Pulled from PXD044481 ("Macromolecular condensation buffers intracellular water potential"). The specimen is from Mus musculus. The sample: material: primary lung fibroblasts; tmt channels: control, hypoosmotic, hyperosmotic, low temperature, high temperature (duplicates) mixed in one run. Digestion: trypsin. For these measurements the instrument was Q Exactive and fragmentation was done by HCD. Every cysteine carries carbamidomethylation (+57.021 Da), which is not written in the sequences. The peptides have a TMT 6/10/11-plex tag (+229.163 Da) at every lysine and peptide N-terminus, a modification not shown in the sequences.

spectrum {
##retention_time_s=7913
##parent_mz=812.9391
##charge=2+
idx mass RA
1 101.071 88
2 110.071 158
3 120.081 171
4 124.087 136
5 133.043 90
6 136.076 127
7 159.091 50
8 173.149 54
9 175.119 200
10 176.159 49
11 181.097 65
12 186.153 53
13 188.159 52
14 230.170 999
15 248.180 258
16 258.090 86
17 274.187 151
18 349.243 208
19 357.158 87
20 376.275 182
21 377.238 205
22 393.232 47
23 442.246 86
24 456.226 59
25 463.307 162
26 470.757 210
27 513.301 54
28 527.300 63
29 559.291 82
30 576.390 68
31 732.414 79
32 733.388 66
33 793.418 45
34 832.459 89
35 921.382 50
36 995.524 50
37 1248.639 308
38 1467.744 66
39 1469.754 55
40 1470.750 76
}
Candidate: FPCVVYINEVR
Confidence in the match: 99%
Next best: n/a
PTMs: only the fixed ones
Chemical formula: C72[13C]4H118N17[15N]O19S
Monoisotopic mass: 1623.8646 Da
Mass error: -0.6 ppm
Cleavages seen: 6 of 10
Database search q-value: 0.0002
Observed mass: 1623.864 Da
Residues whose order the peaks leave open: P2-V4, I7-E9
Annotation: Imm-F = 120.081, Imm-C(cam) = 133.043, Imm-Y = 136.076, y1 = 175.119, intact tag = 230.170, y2 = 274.187, a1 = 349.243, int. PCV = 357.158, b1 = 377.238, int. PCVV = 456.226, b4 = 733.388, y6 = 793.418, b5 = 832.459, b6 = 995.524, y10 = 1248.639